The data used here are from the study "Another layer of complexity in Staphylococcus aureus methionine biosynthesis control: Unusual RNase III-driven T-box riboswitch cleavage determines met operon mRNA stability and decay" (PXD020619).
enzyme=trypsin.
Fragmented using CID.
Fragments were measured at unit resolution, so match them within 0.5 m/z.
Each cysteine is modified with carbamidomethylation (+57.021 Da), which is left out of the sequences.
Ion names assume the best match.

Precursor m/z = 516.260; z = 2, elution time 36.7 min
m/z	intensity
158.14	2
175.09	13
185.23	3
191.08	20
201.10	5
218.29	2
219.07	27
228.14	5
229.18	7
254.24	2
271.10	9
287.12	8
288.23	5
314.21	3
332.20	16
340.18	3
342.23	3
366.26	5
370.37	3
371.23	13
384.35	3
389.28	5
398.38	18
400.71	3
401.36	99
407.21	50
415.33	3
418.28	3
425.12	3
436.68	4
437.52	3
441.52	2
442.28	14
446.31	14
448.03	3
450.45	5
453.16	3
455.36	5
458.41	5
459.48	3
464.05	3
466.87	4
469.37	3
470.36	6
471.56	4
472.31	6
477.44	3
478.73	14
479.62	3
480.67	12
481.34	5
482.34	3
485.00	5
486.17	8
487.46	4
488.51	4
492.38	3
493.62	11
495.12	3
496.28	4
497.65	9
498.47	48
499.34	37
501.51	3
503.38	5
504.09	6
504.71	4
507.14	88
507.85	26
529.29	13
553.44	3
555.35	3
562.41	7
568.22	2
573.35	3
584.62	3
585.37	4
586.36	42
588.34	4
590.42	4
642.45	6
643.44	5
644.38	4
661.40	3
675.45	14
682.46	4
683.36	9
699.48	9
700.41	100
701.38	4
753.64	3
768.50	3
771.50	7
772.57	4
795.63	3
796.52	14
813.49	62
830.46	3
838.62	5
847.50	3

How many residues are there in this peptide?
Peptide length = 10 residues.

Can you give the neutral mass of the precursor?
Mass (neutral) 1030.505 Da, computed as (m/z − 1.00728) × 2.

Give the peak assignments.
700.41 = y7, 507.14 = p-H2O^2+, 813.49 = y8, 407.21 = y8^2+, 586.36 = y6, 219.07 = b2, 191.08 = a2, 398.38 = y8-H2O^2+, 332.20 = b3, 796.52 = y8-NH3, 446.31 = b4, 442.28 = y4, 529.29 = y5, 371.23 = y3, 683.36 = y7-NH3, 503.38 = b5, 201.10 = b2-H2O, 590.42 = b6, 661.40 = b7, 573.35 = b6-NH3, 185.23 = y1, 847.50 = b9, 418.28 = a4

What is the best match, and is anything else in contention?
{"AFINGSAGER[+10.0083]": 0.99}

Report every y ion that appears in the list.
y1, y3, y4, y5, y6, y7 and y8.

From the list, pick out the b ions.
b2, b3, b4, b5, b6, b7 and b9.

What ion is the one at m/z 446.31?
The peak at m/z 446.31 is the ion b4, which here means the first 4 residues (AFIN), charge 1+.

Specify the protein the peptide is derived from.
Glutamate synthase, large subunit (gltB, A0A0H3KEH4), residues 1330 to 1339.